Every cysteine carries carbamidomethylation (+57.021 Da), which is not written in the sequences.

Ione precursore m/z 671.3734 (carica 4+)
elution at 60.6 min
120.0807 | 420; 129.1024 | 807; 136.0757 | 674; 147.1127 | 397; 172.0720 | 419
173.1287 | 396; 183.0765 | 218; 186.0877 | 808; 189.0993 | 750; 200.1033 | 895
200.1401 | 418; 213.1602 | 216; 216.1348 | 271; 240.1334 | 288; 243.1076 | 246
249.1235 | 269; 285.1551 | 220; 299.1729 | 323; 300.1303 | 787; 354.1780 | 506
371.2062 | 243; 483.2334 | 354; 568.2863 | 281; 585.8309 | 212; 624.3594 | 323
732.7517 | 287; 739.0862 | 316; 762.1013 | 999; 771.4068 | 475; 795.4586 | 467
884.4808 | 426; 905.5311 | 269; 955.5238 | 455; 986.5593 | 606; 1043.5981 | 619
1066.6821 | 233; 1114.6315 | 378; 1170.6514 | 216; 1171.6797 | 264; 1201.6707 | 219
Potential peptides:
#1 GGGQVAQLYAVRQAISKAIVAYYQK | 90%
Calculated monoisotopic mass: 2681.4653 Da; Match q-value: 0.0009; Precursor neutral mass: 2681.464 Da; Residues the ladder does not order: A6-L8, Y9-I15, S16-K17, V20-Q24
Matched peaks: 147.1127 -> y1; 771.4068 -> y6; 884.4808 -> y7; 955.5238 -> y8; 1170.6514 -> y10; 585.8309 -> y10 2+; 986.5593 -> y17 2+; 762.1013 -> y20 3+; 172.0720 -> b3; 300.1303 -> b4; 129.1024 -> y1-H2O; 243.1076 -> internal GGQ; 285.1551 -> internal GQV; 299.1729 -> internal QVA; 136.0757 -> immonium Y

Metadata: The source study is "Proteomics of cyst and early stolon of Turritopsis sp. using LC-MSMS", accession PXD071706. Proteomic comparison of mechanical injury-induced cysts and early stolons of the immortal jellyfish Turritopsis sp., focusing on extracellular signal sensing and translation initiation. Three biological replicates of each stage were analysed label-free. The sample: organism: Turritopsis sp; material: early stolon; treatment: mechanical injury. Enzymatic digestion was performed using trypsin. Measured on LTQ Orbitrap (HCD).